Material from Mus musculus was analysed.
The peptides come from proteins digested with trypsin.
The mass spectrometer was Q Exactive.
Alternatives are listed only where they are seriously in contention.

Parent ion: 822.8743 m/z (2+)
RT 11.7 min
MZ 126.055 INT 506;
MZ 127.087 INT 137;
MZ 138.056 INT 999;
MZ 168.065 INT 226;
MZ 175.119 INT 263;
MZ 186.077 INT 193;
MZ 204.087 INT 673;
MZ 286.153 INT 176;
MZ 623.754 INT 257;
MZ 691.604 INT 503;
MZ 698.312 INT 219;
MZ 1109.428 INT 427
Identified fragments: y1+ +R at 175.12; y6+ at 698.31; y9+ +NC[+57.0215]H at 1109.43; y10++ +H at 623.75; b2+ +VW at 286.15
Candidates, best first:
  VWLHNC[+57.0215]HTGDSYR	0.90
PTMs: carbamidomethylation on C6; Error: +4.7 ppm; Share of listed intensity explained: 29%; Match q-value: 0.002; Protein: Lysyl oxidase homolog 4 (Loxl4, Q924C6); Protein positions: 727-739; Precursor neutral mass: 1643.734 Da; Order taken from the database: V1-W2, N5-H7, T8-Y12